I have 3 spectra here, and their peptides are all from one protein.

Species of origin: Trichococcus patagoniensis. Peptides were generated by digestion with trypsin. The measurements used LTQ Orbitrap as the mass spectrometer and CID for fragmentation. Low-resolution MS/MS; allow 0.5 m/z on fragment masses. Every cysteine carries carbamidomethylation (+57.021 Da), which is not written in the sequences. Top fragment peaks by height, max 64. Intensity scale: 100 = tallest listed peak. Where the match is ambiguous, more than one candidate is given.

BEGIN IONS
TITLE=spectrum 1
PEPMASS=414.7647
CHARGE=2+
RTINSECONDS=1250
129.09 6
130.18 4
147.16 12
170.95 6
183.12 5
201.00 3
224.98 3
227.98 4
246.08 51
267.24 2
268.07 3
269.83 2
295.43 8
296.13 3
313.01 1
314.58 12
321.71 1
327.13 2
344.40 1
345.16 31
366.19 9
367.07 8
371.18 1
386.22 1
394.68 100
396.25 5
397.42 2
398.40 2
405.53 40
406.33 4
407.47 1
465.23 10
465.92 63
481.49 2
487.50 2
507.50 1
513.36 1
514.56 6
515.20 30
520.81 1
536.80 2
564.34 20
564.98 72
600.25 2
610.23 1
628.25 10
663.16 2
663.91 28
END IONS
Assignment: EAIVAVVK
Assignment confidence: 98%
Peak identities:
129.09  y1-H2O
147.16  y1
183.12  b2-H2O
201.00  b2
246.08  y2
296.13  b3-H2O
314.58  y6++
327.13  y3-H2O
345.16  y3
405.53  prec-H2O++
515.20  y5
628.25  y6

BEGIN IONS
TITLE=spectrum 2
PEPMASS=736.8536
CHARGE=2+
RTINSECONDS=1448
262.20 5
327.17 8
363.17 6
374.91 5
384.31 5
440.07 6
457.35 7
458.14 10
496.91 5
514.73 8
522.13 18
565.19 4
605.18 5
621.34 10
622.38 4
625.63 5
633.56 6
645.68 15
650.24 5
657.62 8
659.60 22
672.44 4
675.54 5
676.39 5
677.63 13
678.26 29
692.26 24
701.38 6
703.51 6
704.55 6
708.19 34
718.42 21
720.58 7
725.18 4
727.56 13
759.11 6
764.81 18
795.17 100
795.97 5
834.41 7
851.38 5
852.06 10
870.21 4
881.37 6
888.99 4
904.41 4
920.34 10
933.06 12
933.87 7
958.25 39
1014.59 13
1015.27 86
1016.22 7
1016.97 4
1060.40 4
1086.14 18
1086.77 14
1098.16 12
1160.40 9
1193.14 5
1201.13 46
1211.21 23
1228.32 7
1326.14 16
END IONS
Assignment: SAIDAGYSSVM(+15.99)IDK
Assignment confidence: 99%
Peak identities:
374.91  y3
440.07  b5-H2O
458.14  b5
496.91  b6-H2O
522.13  y4
621.34  y5
622.38  y5 isotope
657.62  y12++
678.26  b7
708.19  y6
727.56  prec-H2O++
795.17  y7
795.97  y7 isotope
852.06  b9
933.06  b10-H2O
933.87  b10-H2O isotope
958.25  y8
1015.27  y9
1016.22  y9 isotope
1086.14  y10
1098.16  b11
1201.13  y11
1211.21  b12
1326.14  b13

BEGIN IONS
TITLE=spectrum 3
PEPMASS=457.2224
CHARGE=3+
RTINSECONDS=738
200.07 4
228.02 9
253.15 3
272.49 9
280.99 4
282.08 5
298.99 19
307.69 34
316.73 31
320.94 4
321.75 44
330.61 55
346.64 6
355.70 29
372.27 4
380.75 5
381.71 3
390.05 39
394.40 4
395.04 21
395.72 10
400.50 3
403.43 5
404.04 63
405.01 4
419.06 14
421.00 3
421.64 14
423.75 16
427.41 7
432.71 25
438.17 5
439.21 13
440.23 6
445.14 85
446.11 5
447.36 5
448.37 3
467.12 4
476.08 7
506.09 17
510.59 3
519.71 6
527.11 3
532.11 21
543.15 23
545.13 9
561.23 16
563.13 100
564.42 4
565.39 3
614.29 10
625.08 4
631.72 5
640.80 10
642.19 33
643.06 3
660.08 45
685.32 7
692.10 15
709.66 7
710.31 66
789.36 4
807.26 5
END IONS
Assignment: ERM(+15.99)QVFGSSNKA
Assignment confidence: 99%
Peak identities:
282.08  y6++
330.61  b5++
355.70  y7++
395.04  b6-H2O++
404.04  b6++
419.06  y4
423.75  b7-H2O++
432.71  b7++
476.08  b8++
506.09  y5
519.71  b9++
543.15  b4-H2O or y10++
545.13  y6-H2O
561.23  b4
563.13  y6
640.80  b11++
642.19  b5-H2O
660.08  b5
710.31  y7
807.26  b6

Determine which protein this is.
Fructose-bisphosphate aldolase (C8U37_11733, A0A2T5IF45).

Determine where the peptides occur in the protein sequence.
SAIDAGYSSVMIDK (96-109), EAIVAVVK (266-273), ERMQVFGSSNKA (274-285).

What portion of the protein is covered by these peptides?
They cover 34 of 285 residues (12%).